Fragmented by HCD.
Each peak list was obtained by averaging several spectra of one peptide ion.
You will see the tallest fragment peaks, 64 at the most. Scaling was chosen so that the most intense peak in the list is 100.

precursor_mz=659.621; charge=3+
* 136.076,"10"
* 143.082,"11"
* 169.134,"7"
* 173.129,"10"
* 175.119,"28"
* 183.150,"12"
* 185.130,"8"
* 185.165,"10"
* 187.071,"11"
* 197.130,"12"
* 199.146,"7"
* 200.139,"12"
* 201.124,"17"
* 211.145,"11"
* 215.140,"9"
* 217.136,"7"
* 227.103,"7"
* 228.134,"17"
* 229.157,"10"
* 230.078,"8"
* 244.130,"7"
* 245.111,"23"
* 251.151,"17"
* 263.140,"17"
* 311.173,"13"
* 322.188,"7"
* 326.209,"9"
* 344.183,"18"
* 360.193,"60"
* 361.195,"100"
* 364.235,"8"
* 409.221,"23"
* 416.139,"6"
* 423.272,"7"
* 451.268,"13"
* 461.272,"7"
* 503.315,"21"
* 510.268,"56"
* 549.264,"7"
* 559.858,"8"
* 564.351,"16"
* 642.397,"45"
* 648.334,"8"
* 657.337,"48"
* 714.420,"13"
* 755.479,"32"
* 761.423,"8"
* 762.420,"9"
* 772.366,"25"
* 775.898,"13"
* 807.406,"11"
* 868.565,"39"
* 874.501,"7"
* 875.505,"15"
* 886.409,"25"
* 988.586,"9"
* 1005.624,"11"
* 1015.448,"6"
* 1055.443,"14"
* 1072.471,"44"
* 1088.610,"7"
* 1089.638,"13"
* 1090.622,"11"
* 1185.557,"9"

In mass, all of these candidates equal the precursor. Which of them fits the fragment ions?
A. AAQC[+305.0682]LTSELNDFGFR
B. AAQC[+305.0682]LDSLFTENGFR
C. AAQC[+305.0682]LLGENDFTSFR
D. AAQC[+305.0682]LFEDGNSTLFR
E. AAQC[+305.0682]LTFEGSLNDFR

Selected: C, AAQC[+305.0682]LLGENDFTSFR.

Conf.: very strong, 99%
Explained peaks: 175.119 y1, 322.188 y2, 409.221 y3, 510.268 y4, 657.337 y5, 772.366 y6, 886.409 y7, 1015.448 y8, 1072.471 y9, 1185.557 y10, 143.082 b2, 1055.443 y9-NH3, 416.139 internal GEND